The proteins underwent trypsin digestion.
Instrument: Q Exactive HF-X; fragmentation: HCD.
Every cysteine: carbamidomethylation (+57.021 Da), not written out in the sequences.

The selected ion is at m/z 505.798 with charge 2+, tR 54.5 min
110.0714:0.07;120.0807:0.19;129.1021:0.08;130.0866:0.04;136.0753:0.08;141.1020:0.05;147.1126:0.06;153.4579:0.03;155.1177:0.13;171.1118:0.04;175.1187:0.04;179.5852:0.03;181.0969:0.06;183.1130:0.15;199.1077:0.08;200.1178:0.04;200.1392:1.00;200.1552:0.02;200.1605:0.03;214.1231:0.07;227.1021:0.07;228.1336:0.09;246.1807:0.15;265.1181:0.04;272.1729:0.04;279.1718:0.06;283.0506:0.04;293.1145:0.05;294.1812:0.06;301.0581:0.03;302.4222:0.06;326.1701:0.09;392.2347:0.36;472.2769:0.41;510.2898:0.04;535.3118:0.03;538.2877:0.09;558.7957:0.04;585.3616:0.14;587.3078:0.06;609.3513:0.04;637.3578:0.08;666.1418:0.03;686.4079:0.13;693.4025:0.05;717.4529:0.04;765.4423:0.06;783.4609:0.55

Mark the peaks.
mz,ion
147.1126,y1 +K
246.1807,y2 +V
472.2769,y4 +PE
585.3616,y5 +L
686.4079,y6 +T
783.4609,y7 +P
392.2347,y7^2
228.1336,b2 +NL
129.1021,y1-H2O
130.0866,y1-NH3
765.4423,y7-H2O
200.1392,a2
171.1118,internal PT-CO
181.0969,internal PT-H2O
199.1077,internal PT
227.1021,internal PE
326.1701,internal PEV
538.2877,internal PTLPE
637.3578,internal PTLPEV

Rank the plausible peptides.
NLPTLPEVK (99%)

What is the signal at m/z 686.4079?
m/z: 686.4079 | Ion: y6 | Description: the last 6 residues (TLPEVK), charge 1+

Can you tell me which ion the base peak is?
The annotation at m/z 200.1392 is a2, which stands for the first 2 residues (NL), charge 1+, minus CO.

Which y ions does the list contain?
y1, y2, y4, y5, y6 and y7.